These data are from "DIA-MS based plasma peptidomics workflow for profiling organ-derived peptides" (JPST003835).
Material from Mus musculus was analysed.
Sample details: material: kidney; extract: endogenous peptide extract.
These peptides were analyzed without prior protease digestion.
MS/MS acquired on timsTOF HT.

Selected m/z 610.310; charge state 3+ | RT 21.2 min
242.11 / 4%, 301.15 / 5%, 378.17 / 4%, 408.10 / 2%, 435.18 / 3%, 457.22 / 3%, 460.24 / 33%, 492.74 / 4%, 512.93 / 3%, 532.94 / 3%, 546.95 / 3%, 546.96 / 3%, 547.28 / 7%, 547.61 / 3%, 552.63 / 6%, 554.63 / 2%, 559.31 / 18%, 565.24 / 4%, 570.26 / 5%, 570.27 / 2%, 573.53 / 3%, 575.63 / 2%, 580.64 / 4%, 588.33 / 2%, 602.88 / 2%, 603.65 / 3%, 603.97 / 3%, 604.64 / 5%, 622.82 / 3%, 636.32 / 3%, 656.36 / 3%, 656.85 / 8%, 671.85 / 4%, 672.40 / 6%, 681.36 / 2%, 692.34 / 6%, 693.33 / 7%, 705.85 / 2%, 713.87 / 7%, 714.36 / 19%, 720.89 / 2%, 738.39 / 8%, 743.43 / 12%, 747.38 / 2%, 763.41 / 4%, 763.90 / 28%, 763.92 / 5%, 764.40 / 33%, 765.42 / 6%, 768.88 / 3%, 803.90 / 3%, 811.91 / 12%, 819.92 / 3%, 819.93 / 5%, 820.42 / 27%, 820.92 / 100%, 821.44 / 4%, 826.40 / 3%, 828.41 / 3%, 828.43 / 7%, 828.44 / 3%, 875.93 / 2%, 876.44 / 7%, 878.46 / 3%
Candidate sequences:
* (+42.01)-MQSYKYDKAIVPESK, near certain, 99%
Modified residues: acetylation on the N-terminus; Elemental formula: C82H129N19O26S; Calculated mass: 1827.9077 Da; Intensity explained: 26%; Protein: Phospholipid phosphatase 3 (Plpp3, Q99JY8); Location: 1-15; Protein's organism: Mus musculus; Neutral mass: 1827.908 Da; Order taken from the database: Y4-K8, P12-K15
Ion assignments: 460.24 y4; 764.40 y13++; 559.31 y5; 743.43 y7; 828.43 y14++; 552.63 y14+++; 672.40 y6; 570.26 b9-H2O++; 604.64 prec-NH3+++; 819.92 y14-NH3++; 720.89 y12++